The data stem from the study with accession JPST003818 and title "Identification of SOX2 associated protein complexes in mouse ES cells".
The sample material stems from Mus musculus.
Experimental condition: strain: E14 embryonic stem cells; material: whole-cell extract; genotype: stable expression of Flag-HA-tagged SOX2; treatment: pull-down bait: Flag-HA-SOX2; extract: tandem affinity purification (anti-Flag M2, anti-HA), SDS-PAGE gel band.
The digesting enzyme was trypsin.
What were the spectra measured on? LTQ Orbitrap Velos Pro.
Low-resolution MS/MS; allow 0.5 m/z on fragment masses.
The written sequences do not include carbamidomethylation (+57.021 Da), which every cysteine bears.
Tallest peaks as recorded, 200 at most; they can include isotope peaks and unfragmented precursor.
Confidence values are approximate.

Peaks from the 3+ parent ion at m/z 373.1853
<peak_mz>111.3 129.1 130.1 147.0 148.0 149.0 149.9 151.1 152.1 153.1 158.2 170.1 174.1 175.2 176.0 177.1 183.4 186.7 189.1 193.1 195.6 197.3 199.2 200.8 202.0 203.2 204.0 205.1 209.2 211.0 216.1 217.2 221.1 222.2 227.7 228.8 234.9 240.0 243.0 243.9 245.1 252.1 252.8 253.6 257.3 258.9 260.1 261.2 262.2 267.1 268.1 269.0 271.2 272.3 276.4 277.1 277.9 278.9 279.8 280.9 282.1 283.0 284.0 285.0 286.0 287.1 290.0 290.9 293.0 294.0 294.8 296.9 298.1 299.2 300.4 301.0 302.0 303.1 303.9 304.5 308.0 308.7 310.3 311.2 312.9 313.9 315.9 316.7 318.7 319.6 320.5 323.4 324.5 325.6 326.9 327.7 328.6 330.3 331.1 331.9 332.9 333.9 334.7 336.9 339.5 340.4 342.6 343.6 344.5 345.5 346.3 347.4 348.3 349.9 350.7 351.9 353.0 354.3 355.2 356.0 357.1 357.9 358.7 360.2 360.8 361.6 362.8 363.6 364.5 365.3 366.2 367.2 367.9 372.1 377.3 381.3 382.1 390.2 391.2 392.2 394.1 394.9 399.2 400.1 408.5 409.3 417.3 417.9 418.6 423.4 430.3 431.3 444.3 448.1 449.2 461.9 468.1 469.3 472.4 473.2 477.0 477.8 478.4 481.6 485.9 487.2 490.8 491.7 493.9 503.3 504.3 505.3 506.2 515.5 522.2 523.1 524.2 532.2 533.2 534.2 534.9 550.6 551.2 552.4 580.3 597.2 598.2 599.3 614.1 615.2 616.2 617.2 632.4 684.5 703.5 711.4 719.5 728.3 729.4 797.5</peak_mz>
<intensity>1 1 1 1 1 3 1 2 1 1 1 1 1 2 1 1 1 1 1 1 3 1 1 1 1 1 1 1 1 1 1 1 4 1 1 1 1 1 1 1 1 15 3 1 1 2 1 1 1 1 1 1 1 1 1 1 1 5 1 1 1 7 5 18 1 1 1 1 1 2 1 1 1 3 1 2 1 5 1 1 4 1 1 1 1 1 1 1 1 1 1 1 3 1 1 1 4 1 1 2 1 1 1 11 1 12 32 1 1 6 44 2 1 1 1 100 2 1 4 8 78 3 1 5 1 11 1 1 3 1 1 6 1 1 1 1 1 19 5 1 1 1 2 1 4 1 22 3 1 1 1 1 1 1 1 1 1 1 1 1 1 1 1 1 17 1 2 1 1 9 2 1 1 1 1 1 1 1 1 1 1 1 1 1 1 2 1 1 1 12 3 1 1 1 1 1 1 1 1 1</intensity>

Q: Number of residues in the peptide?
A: 9 amino acid residues.

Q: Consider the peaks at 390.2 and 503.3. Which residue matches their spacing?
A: The residue mass of leucine or isoleucine (L/I) is 113.1, which matches the gap of 113.1.

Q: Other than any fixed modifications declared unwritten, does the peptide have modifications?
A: Reportable modification: yes; oxidation on M1.

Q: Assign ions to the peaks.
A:
y7²⁺ 417.3
y3 390.2
b2 285.0
y8²⁺ 485.9
y4²⁺ 252.1
b5 615.2
y4 503.3
y6²⁺ 360.2
y3 M+1 391.2
y2 303.1
b5 M+1 616.2
y3²⁺ 195.6
b5-H2O 597.2
y4 M+1 504.3

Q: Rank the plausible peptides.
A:
#1 M[+15.9949]HNSEISKR | 98%

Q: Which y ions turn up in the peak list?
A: y2, y3, y4, y6, y7 and y8.

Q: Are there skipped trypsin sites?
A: No cut occurred after K8, so the count is 1.

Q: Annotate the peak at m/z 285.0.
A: That's b2 at m/z 285.0, in other words the first 2 residues (MH), charge 1+.